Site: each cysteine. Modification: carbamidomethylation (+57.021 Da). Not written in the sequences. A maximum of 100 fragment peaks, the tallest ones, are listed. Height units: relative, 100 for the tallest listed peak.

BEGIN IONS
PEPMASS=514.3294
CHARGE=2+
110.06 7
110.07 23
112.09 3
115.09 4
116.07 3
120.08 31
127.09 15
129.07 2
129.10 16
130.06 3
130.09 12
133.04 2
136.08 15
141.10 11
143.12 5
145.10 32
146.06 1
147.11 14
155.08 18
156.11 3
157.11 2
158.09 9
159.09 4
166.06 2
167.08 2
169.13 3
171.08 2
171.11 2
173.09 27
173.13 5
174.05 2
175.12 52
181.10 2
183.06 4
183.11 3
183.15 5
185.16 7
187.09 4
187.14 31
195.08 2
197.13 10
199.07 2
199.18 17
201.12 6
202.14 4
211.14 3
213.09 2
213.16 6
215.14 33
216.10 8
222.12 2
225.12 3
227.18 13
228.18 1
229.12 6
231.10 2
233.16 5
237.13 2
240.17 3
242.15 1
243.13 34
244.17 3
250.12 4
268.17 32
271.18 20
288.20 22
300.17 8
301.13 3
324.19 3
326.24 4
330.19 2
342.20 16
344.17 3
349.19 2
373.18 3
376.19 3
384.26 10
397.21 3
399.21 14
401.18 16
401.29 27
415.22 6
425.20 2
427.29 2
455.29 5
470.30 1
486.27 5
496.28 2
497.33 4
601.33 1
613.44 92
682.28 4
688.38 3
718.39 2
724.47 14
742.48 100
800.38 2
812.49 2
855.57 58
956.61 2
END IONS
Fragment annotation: 742.48 y6, 613.44 y5, 855.57 y7, 175.12 y1, 243.13 internal LE, 215.14 internal TL, 268.17 b3-H2O, 145.10 a2, 187.14 internal TL-CO, 173.09 b2, 401.29 y3, 288.20 y2, 271.18 y2-NH3, 155.08 b2-H2O, 199.18 internal IL-CO, 342.20 internal LEV, 724.47 y6-H2O, 227.18 internal IL, 197.13 internal TL-H2O, 384.26 y3-NH3, 158.09 y1-NH3, 185.16 internal VI-CO, 415.22 b4, 213.16 internal VI, 229.12 internal EV, 201.12 internal EV-CO, 455.29 internal LEVI, 326.24 internal VIL, 397.21 b4-H2O, 112.09 imm R-NH3, 324.19 internal LEV-H2O, 225.12 internal LE-H2O, 496.28 b5-H2O, 956.61 y8, 157.11 y1-H2O, 470.30 y8-NH3(2+)
Call: ATLEVILLR
Estimated confidence: 0.99
Modifications: none; Precursor error: +0.5 ppm; Explained intensity: 69%; Backbone bonds with an ion: 7 of 8; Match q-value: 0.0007; Neutral mass: 1026.644 Da

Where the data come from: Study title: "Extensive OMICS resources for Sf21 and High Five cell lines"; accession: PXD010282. The study covers Spodoptera frugiperda and Trichoplusia ni. Conditions of this sample: strain: Sf21; material: cells; extract: tryptic peptides, high pH reversed-phase prefractionated; method: MaxQuant Andromeda peak list, HCD FTMS. The digesting enzyme was trypsin. These are deconvoluted peaks, so an ion of higher charge, the precursor included, can appear at its 1+ m/z.